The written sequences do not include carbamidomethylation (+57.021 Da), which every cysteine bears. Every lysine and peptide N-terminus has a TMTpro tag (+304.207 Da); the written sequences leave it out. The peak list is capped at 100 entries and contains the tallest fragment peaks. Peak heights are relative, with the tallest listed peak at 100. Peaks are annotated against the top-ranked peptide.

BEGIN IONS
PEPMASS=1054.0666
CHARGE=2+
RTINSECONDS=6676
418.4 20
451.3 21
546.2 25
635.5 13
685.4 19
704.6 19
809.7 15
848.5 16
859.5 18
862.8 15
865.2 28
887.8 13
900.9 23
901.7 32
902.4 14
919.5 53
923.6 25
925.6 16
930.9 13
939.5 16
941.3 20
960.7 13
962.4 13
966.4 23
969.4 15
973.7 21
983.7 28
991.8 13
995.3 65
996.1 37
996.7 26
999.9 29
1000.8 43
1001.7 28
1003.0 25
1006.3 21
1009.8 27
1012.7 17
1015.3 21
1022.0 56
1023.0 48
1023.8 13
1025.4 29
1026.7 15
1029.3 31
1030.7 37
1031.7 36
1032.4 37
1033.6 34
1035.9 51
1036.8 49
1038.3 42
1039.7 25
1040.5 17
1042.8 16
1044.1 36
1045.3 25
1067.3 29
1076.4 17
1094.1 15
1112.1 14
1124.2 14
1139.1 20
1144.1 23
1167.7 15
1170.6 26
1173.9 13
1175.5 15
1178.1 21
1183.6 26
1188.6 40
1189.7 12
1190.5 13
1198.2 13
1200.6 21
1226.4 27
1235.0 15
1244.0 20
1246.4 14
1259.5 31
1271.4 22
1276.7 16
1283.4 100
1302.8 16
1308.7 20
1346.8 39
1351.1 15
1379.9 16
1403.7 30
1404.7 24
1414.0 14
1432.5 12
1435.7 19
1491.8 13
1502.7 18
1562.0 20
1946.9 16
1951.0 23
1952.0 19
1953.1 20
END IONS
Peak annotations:
m/z 418.4: b1
m/z 451.3: y1
m/z 546.2: b2
m/z 685.4: y3
m/z 848.5: b6
m/z 859.5: y5
m/z 902.4: b7-NH3
m/z 919.5: b7
m/z 1170.6: y8-H2O
m/z 1188.6: y8
m/z 1189.7: y8 iso1
m/z 1346.8: y10
m/z 1403.7: y11
m/z 1404.7: y11 iso1
m/z 1491.8: b13-H2O
Sequence: LQSAGSAMPTSSSFK
Reliability: 99%
Lower-ranked matches: none
PTMs: only the fixed ones; Matched intensity: 15%; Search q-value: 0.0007; From protein: Centrosomal protein of 170 kDa (CEP170, Q5SW79); Location: 1268-1282

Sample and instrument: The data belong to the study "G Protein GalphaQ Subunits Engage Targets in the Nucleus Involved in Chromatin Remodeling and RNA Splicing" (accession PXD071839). In terms of species, the sample is from Homo sapiens. Proximity labeling screen to identify signaling partners of the G protein alpha subunit Galphaq in HEK293A cells using TurboID fused to wild-type or constitutively active (Q209L) Galphaq, with a plasma membrane-targeted TurboID-CaaX as a non-specific control, each in triplicate. Biotinylated proteins were captured by streptavidin and quantified by TMT10plex multiplexed LC-MS/MS. Experimental condition: strain: HEK293A; material: cells; extract: streptavidin pulldown of biotinylated proteins; multiplexed conditions: Galphaq(Q209L)-TurboID, Galphaq(wild type)-TurboID, TurboID-CaaX control. The digesting enzyme was trypsin. Acquisition: CID on Orbitrap Fusion. Fragment m/z values are accurate only to about 0.5.